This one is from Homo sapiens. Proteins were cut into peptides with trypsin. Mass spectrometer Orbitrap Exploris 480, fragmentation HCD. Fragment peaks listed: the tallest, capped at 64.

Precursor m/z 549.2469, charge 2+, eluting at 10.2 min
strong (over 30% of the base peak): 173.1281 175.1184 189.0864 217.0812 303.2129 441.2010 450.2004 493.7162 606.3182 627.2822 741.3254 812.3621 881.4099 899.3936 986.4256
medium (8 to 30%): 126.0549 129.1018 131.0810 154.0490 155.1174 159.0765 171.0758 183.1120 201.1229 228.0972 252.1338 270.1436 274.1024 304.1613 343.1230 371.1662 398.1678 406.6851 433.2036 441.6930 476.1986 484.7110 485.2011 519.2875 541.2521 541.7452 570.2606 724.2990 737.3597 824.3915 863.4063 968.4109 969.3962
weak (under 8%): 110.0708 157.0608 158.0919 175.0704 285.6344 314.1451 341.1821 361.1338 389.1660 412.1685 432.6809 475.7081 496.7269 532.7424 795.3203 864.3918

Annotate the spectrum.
[(158.0919, "y1-NH3"), (175.1184, "y1"), (189.0864, "a2"), (217.0812, "b2"), (274.1024, "b3"), (303.2129, "y2"), (343.1230, "b4-H2O"), (361.1338, "b4"), (496.7269, "y9-H2O 2+"), (519.2875, "y4"), (606.3182, "y5"), (737.3597, "y6"), (824.3915, "y7"), (863.4063, "y8-H2O"), (864.3918, "y8-NH3"), (881.4099, "y8")]

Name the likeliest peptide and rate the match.
SEGSMSTDKR (0.99)